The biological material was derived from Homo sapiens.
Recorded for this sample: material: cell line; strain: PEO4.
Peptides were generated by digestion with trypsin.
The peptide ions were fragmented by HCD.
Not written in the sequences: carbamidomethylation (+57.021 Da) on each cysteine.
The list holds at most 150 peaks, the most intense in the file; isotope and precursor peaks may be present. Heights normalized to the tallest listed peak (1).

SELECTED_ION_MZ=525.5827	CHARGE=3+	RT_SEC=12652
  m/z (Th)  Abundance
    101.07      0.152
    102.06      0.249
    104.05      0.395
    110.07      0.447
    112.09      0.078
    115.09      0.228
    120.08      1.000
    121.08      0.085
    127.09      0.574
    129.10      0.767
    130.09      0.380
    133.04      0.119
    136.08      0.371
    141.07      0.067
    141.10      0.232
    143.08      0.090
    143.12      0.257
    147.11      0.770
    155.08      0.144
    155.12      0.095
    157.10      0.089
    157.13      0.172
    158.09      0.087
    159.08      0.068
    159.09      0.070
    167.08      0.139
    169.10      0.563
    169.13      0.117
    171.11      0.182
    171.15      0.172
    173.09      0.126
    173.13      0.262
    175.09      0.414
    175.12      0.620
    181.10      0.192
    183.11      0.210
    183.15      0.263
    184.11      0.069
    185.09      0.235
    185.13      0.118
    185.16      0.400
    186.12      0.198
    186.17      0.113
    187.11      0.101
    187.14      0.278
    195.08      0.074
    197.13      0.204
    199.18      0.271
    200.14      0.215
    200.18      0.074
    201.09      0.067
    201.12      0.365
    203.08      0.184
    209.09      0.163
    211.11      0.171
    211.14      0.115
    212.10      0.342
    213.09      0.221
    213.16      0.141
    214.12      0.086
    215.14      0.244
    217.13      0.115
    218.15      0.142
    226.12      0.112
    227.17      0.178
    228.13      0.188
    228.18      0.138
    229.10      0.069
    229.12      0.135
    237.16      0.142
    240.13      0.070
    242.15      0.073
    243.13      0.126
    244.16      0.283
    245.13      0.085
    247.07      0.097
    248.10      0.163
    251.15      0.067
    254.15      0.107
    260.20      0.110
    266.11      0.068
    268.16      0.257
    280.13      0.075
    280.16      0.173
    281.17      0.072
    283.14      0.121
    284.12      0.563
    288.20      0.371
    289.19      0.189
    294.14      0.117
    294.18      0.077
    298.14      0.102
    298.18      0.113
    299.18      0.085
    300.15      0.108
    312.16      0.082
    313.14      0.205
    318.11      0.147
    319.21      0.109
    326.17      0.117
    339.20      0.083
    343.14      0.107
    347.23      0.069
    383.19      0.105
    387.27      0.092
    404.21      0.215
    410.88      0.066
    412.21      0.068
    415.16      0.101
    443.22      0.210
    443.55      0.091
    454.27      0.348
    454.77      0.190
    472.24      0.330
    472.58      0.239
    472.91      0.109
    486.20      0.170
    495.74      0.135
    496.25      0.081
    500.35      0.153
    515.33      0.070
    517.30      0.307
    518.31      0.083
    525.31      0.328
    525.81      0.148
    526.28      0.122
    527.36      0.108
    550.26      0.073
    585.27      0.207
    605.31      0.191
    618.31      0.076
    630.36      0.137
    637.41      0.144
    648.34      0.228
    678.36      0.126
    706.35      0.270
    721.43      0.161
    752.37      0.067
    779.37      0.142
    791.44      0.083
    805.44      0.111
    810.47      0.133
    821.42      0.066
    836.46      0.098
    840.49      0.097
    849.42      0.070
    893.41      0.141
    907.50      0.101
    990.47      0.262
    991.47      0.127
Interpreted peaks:
- y1 +K, 147.11
- y2 +A, 218.15
- y3 +A, 289.19
- y4 +D, 404.21
- y5 +I, 517.30
- y6 +M, 648.34
- y7 +M, 779.37
- y8 +N, 893.41
- y9 +P, 990.47
- y9(2+), 495.74
- b2 +AM, 203.08
- b3 +D, 318.11
- b4 +P, 415.16
- b5 +A, 486.20
- b6 +V, 585.27
- y1-H2O, 129.10
- y1-NH3, 130.09
- y2-H2O, 200.14
- y2-NH3, 201.12
- a2, 175.09
- int. PAV, 268.16
- int. DPA, 284.12
- int. IDA, 300.15
- int. PNM, 343.14
- int. DPAV, 383.19
- imm(M), 104.05
- y9(2+) isotope, 496.25
- y9 isotope, 991.47
Possible peptides:
1. AMDPAVPNMMIDAAK - very strong, 99%
Mass error: -2.5 ppm | Bonds covered: 13 of 14 | Protein match: Protein diaphanous homolog 1 (DIAPH1, O60610) | Protein positions: 247-261 | Protein's organism: Homo sapiens | Stretches of unproven order: A1-M2